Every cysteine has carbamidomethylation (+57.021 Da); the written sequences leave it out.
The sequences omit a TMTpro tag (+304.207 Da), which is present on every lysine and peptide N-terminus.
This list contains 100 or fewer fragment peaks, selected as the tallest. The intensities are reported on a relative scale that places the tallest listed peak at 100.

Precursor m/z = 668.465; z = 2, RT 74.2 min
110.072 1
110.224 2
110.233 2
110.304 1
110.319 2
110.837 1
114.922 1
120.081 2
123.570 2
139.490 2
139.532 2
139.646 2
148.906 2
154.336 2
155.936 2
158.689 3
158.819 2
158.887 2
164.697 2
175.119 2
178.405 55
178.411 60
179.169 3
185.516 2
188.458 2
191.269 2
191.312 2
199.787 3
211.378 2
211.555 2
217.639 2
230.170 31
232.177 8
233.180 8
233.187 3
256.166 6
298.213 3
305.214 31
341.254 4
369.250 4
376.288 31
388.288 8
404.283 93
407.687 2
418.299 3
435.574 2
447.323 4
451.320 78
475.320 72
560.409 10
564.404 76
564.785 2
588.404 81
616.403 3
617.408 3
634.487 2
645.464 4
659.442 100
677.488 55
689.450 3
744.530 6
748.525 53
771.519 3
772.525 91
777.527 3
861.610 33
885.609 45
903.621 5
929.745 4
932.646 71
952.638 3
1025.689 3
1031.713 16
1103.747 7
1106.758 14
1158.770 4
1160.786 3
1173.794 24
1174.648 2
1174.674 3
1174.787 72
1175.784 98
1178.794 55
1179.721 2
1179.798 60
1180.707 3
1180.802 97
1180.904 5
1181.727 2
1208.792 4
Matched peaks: y1 +K 451.320; y2 +L 564.404; y3 +L 677.488; y4 +A 748.525; y5 +L 861.610; y6 +A 932.646; b1 +V 404.283; b2 +A 475.320; b3 +L 588.404; b4 +A 659.442; b5 +L 772.525; b6 +L 885.609; a1 376.288; a2 447.323; a3 560.409; a5 744.530; int ALA 256.166; int LAL 298.213; int ALAL 369.250; cleaved tag 305.214
Sequence: VALALLK (0.65) or VALAILK (0.35)
The sequence fits with Ile and with Leu.
Observed mass: 1334.915 Da

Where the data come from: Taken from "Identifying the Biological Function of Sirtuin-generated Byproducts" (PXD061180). The sample is from Homo sapiens. The sample: strain: HCT116; material: cell lysate; extract: soluble fraction after 48-58 °C heat gradient; multiplexed treatments: water control, O-acetyl-ADP-ribose, ADP-ribose, nicotinamide, NAD, AMP (1 mM each). The peptides come from proteins digested with trypsin. Peptides were fragmented with HCD and the spectra were recorded on Orbitrap Fusion Lumos.